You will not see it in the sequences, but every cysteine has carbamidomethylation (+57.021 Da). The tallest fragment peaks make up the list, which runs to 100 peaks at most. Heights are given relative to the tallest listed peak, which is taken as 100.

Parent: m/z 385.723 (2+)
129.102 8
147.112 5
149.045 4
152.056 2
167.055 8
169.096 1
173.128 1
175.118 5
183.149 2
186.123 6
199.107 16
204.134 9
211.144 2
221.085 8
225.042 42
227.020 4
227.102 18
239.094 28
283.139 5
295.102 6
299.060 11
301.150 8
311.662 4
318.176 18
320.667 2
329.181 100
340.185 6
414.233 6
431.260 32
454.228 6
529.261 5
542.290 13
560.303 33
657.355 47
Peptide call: LPEAAAAK (probable)
Modifications: none | Monoisotopic mass: 769.4334 Da | Protein's organism: Homo sapiens
Matched peaks: 147.112 is y1, 431.260 is y5, 560.303 is y6, 657.355 is y7, 329.181 is y7^2+, 211.144 is b2, 340.185 is b3, 129.102 is y1-H2O, 414.233 is y5-NH3, 542.290 is y6-H2O, 320.667 is y7-NH3^2+, 183.149 is a2, 199.107 is int. PE-CO, 227.102 is int. PE

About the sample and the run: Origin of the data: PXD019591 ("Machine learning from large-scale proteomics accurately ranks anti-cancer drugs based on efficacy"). Sample: Homo sapiens. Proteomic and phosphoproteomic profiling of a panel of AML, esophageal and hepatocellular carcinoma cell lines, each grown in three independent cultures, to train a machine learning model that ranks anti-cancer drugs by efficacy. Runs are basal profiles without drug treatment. The sample: material: cancer cell line. Proteolysis: trypsin. Tandem mass spectra were obtained on Q Exactive Plus.